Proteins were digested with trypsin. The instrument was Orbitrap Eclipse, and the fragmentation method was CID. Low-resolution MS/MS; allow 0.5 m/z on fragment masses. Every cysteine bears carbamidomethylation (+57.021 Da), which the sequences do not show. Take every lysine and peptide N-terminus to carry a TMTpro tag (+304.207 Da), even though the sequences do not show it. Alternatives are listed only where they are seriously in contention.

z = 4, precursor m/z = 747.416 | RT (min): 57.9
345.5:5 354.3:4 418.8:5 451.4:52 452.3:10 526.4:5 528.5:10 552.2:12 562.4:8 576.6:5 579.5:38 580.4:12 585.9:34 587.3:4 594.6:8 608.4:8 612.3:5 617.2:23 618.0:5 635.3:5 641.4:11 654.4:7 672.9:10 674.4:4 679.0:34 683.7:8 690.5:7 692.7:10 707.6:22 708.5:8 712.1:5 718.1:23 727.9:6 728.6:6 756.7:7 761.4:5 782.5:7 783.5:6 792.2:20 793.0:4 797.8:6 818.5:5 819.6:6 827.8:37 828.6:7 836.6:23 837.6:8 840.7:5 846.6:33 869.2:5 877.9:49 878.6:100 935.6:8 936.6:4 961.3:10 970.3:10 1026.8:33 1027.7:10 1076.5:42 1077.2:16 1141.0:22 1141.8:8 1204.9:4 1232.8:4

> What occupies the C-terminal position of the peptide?
Lysine, symbol K.

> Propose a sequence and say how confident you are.
NSVERPAEPVAGAATPSLVEQQK
Confidence in the match: very high, 99%

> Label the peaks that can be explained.
- y3++, 354.3
- y4++, 418.8
- y1+, 451.4
- y1+ 13C, 452.3
- y2-NH3+, 562.4
- y2+, 579.5
- y2+ 13C, 580.4
- b8++, 594.6
- y8++, 617.2
- y3-NH3+, 690.5
- b10++, 692.7
- y3+, 707.6
- y3+ 13C, 708.5
- b11++, 727.9
- b12++, 756.7
- b13++, 792.2
- y4-NH3+, 819.6
- b14++, 827.8
- y4+, 836.6
- y4+ 13C, 837.6
- b15++, 877.9
- y5+, 935.6
- y5+ 13C, 936.6
- b17-H2O++, 961.3
- b17++, 970.3
- b18++, 1026.8
- b19++, 1076.5
- b20++, 1141.0
- b21++, 1204.9
- y8+, 1232.8

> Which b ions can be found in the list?
b8, b10, b11, b12, b13, b14, b15, b17, b18, b19, b20 and b21.

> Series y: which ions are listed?
y1, y2, y3, y4, y5 and y8.